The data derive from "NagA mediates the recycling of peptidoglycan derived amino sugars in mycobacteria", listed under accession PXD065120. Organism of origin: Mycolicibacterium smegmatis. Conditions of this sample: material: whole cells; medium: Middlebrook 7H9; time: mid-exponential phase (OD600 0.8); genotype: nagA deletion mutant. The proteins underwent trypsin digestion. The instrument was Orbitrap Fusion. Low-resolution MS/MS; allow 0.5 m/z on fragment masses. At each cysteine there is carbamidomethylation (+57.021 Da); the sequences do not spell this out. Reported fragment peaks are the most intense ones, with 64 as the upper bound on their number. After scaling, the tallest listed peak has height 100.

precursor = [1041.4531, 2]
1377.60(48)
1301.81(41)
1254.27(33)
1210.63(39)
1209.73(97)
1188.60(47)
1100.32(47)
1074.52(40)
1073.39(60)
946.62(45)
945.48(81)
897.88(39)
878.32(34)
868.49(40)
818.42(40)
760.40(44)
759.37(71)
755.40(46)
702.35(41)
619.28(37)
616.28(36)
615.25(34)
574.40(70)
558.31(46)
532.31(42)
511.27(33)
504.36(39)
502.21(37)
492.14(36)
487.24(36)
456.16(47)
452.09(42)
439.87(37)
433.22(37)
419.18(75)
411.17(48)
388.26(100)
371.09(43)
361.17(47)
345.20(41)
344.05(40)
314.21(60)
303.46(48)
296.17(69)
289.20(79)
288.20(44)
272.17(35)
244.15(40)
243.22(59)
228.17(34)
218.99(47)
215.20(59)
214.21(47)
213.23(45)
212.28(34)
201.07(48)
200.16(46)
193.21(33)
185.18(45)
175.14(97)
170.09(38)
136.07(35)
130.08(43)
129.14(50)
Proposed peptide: EIAMNM(+15.99)GMDGAWGQWVNR
Chance of being right: 50%
Could also be: EIAM(+15.99)NMGMDGAWGQWVNR, 25%; EIAMNMGM(+15.99)DGAWGQWVNR, 25%
These differ only in where the modification sits.
Taxon: Mycolicibacterium smegmatis
Observed mass: 2080.892 Da
Labelled peaks (best match): {"y1": 175.14, "a2": 215.20, "b2": 243.22, "y2": 289.20, "b3-H2O": 296.17, "b3": 314.21, "y3": 388.26, "y4": 574.40, "y5": 702.35, "y6": 759.37, "y6 13C": 760.40, "y7": 945.48, "y7 13C": 946.62, "y10": 1188.60}